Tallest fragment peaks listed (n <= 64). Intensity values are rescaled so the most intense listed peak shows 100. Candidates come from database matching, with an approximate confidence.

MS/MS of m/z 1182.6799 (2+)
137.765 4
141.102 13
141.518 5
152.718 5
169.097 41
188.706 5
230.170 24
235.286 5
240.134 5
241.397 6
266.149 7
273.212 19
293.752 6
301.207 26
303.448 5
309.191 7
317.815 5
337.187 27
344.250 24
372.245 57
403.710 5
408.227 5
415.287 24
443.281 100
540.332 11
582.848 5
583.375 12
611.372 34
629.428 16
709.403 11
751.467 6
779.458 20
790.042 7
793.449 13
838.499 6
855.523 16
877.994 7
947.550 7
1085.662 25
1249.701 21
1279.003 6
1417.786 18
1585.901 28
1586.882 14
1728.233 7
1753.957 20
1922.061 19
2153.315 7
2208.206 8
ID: (tmt)-AAAPAPAPAPAPAPEPERPK(tmt), 0.99
Mods: a TMT 6/10/11-plex tag on the N-terminus and a TMT 6/10/11-plex tag on K20
Elemental formula: C102[13C]8H176N26[15N]2O29
Calculated monoisotopic mass: 2363.3367 Da
Precursor error: +3.6 ppm
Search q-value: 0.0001
Protein's organism: Oryctolagus cuniculus
Neutral mass: 2363.345 Da
Order not shown by the fragments: P6-A7, P8-A9, P10-A11, P12-E15, P16-E17, R18-K20
Matched peaks:
629.428 → y3+
855.523 → y5+
1249.701 → y9+
1417.786 → y11+
709.403 → y11++
1585.901 → y13+
793.449 → y13++
1753.957 → y15+
1922.061 → y17+
301.207 → b1+
372.245 → b2+
443.281 → b3+
540.332 → b4+
611.372 → b5+
779.458 → b7+
947.550 → b9+
838.499 → y5-NH3+
273.212 → a1+
344.250 → a2+
415.287 → a3+
583.375 → a5+
751.467 → a7+
141.102 → int(AP-CO)
169.097 → int(AP)
240.134 → int(AAP)
266.149 → int(PAP)
337.187 → int(APAP)
230.170 → intact tag

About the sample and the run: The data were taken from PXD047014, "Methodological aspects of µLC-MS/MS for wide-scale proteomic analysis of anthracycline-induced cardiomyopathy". The biological material was derived from Oryctolagus cuniculus. Conditions of this sample: strain: New Zealand White; material: left ventricular myocardium; tmt channels: daunorubicin-treated and saline control, 3 animals each. The digestion used trypsin. The spectra come from Q Exactive, and fragmentation was by HCD.